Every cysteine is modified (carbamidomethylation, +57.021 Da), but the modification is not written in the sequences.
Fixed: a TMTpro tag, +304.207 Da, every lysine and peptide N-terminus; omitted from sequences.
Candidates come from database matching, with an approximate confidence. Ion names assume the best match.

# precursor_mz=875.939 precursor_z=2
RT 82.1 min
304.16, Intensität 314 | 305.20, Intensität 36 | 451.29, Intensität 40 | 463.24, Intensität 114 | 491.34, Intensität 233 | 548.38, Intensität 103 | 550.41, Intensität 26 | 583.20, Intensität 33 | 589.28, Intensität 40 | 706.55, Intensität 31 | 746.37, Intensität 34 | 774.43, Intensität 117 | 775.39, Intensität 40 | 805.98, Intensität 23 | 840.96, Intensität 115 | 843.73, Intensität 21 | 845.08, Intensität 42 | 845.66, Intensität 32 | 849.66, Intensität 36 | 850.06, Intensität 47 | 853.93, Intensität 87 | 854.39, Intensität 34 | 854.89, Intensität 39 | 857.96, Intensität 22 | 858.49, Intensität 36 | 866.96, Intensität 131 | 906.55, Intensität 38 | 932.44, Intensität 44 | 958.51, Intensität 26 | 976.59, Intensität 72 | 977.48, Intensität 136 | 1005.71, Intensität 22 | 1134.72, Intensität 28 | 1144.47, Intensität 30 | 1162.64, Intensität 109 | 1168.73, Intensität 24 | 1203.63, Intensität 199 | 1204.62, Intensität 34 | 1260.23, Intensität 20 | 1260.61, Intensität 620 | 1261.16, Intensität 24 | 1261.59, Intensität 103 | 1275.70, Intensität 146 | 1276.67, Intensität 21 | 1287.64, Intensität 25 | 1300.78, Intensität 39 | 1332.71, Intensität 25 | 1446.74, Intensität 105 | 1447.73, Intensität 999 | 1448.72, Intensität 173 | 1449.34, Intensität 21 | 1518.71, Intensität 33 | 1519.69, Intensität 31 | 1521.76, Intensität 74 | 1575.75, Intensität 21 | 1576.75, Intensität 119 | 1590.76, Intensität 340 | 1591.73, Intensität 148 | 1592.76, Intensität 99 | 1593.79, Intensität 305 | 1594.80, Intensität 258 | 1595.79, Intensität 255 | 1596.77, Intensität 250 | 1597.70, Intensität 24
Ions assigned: y2 (304.16) | a1 (463.24) | b1 (491.34) | b2 (548.38) | y5 (589.28) | a4 (746.37) | b4 (774.43) | p-H2O++ (866.96) | b6-H2O (958.51) | b6 (976.59) | y8 (977.48) | b7 (1162.64) | y10 (1203.63) | y10 M+1 (1204.62) | y11 (1260.61) | b8 (1275.70) | b8 M+1 (1276.67) | b9 (1332.71) | b10 (1447.73) | b10 M+1 (1448.72) | b11 (1576.75)
Proposed peptides:
* WGPETTWLGDER (confidence 99%)
Modified residues: only the fixed ones | Molecular formula: C73[13C]7H116N18[15N]2O24 | Intensity explained: 55% | Cleavages seen: 9 of 11 | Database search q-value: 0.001 | Protein's organism: Streptomyces formicae | Precursor neutral mass: 1749.863 Da | Specificity: one end was not made by the enzyme

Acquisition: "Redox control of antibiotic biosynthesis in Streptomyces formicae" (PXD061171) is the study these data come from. The sample material stems from Streptomyces formicae. Recorded for this sample: material: whole-cell biomass; medium: SFM agar; time: 5 days growth. Proteins were digested with trypsin. Peptides were fragmented with CID and the spectra were recorded on Orbitrap Eclipse. Expect fragment mass errors of up to 0.5 m/z.